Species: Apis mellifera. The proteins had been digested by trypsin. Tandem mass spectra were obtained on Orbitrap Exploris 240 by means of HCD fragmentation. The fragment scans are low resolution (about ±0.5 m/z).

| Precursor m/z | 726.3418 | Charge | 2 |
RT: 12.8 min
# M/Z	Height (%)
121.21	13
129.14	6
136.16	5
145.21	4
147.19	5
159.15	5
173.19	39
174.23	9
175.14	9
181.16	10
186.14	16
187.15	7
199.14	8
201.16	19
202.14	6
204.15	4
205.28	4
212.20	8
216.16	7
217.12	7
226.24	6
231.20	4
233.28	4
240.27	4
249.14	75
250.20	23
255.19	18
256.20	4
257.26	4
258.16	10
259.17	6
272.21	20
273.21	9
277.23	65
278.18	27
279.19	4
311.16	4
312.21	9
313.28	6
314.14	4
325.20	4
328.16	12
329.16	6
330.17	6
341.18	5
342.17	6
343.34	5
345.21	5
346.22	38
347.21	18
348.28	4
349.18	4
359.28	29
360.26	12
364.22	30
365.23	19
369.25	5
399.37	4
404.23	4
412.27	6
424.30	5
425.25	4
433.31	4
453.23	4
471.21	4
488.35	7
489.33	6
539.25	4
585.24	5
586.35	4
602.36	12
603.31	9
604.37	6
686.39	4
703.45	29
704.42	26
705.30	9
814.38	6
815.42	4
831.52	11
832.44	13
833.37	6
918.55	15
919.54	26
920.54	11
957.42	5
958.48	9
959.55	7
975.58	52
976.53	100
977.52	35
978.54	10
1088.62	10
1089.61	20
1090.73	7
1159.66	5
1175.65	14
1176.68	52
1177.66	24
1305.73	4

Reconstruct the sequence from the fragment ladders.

A neutral mass of 1450.669 Da follows from the precursor at m/z 726.3418 with charge 2+.

Stepping through the y ions from the C-terminus, beginning from water plus a proton (19.018):
y1 175.14: +156.12 = R
y2 272.21: +97.07 = P
y3 359.28: +87.07 = S
y4 488.35: +129.07 = E
y5 602.36: +114.01 = N
y6 703.45: +101.09 = T
y7 831.52: +128.07 = K/Q
y8 918.55: +87.03 = S
y9 975.58: +57.03 = G
y10 1088.62: +113.04 = L/I
y11 1175.65: +87.03 = S
The whole peptide (MH+) lies 276.03 above the last y ion, matching a gap, perhaps E + F, or E + M(+15.99), or L/I + Y

From a start of one proton (1.007), the b ions read from the N-terminal end:
b2 277.23: +276.22 = a gap, perhaps E + F, or E + M(+15.99), or L/I + Y
b3 364.22: +86.99 = S

What the steps support is <276.22>SLGS(K/Q)TNESPR; they leave the rest open. Each L may be isoleucine.

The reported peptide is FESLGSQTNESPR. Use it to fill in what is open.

The gap of 276.22 is FE, calculated 276.111.
Whole peptide: calculated 1450.669 Da, measured 1450.669.

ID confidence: secure
Peak assignments:
- 175.14: y1+
- 249.14: a2+
- 255.19: y2-NH3+
- 272.21: y2+
- 277.23: b2+
- 341.18: y3-H2O+
- 342.17: y3-NH3+
- 346.22: b3-H2O+
- 359.28: y3+
- 364.22: b3+
- 471.21: y4-NH3+
- 488.35: y4+
- 602.36: y5+
- 686.39: y6-NH3+
- 703.45: y6+
- 814.38: y7-NH3+
- 815.42: y7-NH3+ isotope
- 831.52: y7+
- 832.44: b8-H2O+
- 918.55: y8+
- 958.48: y9-NH3+
- 959.55: y9-NH3+ isotope
- 975.58: y9+
- 1088.62: y10+
- 1175.65: y11+